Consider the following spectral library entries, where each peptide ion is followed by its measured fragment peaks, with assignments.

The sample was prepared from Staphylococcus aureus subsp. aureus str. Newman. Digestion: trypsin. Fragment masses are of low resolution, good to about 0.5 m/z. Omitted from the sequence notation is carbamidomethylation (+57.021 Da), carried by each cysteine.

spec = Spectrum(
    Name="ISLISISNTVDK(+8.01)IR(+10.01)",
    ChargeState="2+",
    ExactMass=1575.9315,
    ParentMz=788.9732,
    m_z=[286.19, 296.15, 365.19, 383.03, 385.30, 399.29, 434.32, 478.35, 484.31, 496.33, 549.39, 557.47, 575.87, 585.36, 592.24, 627.74, 631.49, 632.44, 658.08, 674.49, 688.18, 688.91, 718.18, 730.32, 731.62, 732.46, 766.52, 770.66, 771.45, 779.73, 810.72, 844.48, 845.49, 846.49, 847.50, 853.48, 863.57, 875.17, 907.68, 940.73, 945.56, 946.60, 949.78, 950.59, 951.68, 976.22, 1019.71, 1020.58, 1060.56, 1061.68, 1062.70, 1063.71, 1076.52, 1132.73, 1133.77, 1143.66, 1149.70, 1150.74, 1151.76, 1161.57, 1200.73, 1218.61, 1219.65, 1263.88],
    i=[7.1, 17.1, 16.5, 12.0, 7.0, 21.9, 24.2, 16.9, 7.1, 13.7, 16.2, 9.9, 20.1, 37.9, 10.2, 17.3, 14.9, 34.6, 18.4, 41.9, 67.3, 49.1, 19.3, 28.7, 22.0, 64.4, 20.9, 67.0, 24.4, 55.1, 20.6, 12.1, 12.2, 100.0, 33.3, 10.1, 29.9, 23.1, 18.2, 25.3, 31.5, 15.7, 19.9, 97.3, 13.0, 13.1, 26.2, 14.4, 37.8, 21.1, 8.9, 34.9, 10.1, 11.0, 9.5, 11.1, 10.9, 93.1, 7.0, 11.6, 10.0, 20.5, 8.9, 11.2],
    assignment=["a3", "b3-18", "", "", "", "a4", "y3", "", "", "b5-18", "y4", "", "y10^2", "", "", "", "y5-17", "y11^2", "", "", "", "y12^2", "", "", "", "y13^2 or y6-17", "", "", "", "p-18^2", "", "", "", "y7-17", "y7-17 M+1", "", "y7", "", "", "", "", "", "", "y8", "y8 M+1", "", "", "", "", "", "", "y9", "", "y10-18", "y10-18 M+1", "b11", "", "y10", "y10 M+1", "", "", "", "", "y11"]
)
How sure: 99%

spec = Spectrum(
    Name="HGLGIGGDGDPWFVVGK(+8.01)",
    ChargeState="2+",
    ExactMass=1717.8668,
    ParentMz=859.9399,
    m_z=[290.23, 311.19, 410.38, 431.25, 450.28, 478.27, 530.35, 535.28, 557.50, 572.66, 581.95, 629.39, 646.33, 655.48, 678.47, 691.52, 695.96, 704.75, 707.42, 743.60, 754.20, 762.42, 763.12, 764.16, 765.54, 782.57, 791.40, 839.57, 840.53, 841.41, 842.38, 843.66, 848.23, 850.91, 879.44, 899.39, 914.32, 938.62, 969.82, 983.16, 984.08, 1012.67, 1035.91, 1054.26, 1094.54, 1122.74, 1127.77, 1153.36, 1162.63, 1184.73, 1189.31, 1234.60, 1241.12, 1241.78, 1242.69, 1309.66, 1390.55, 1408.69, 1411.85, 1507.77, 1508.82, 1524.98, 1564.94, 1582.86],
    i=[5.9, 9.2, 7.4, 4.4, 7.8, 10.5, 4.9, 4.8, 4.8, 7.0, 6.5, 6.5, 5.4, 13.2, 4.8, 6.0, 8.1, 14.4, 29.9, 6.7, 7.0, 8.3, 5.5, 5.6, 6.4, 10.9, 8.9, 15.7, 100.0, 18.2, 18.3, 11.6, 11.2, 12.6, 69.5, 3.8, 5.1, 4.9, 3.9, 3.9, 5.7, 24.9, 6.8, 9.7, 5.8, 4.2, 5.9, 4.4, 11.7, 12.1, 4.8, 4.7, 10.4, 33.1, 6.6, 12.8, 4.0, 22.8, 12.2, 21.8, 4.3, 12.7, 4.4, 4.3],
    assignment=["b3-18", "y3", "y4", "", "a5", "b5", "", "b6", "y5", "", "", "", "", "b13^2", "", "", "", "", "b8", "y6", "", "", "y15^2", "", "", "y16-18^2", "y16^2", "", "y7", "y7 M+1", "", "", "", "p-18^2", "b10", "", "", "y8-17", "", "", "", "y9", "", "", "", "", "y10", "", "b12", "y11", "", "", "", "y12", "y12 M+1", "b13", "", "b14", "y14", "b15", "b15 M+1", "y15", "", ""]
)
How sure: 99%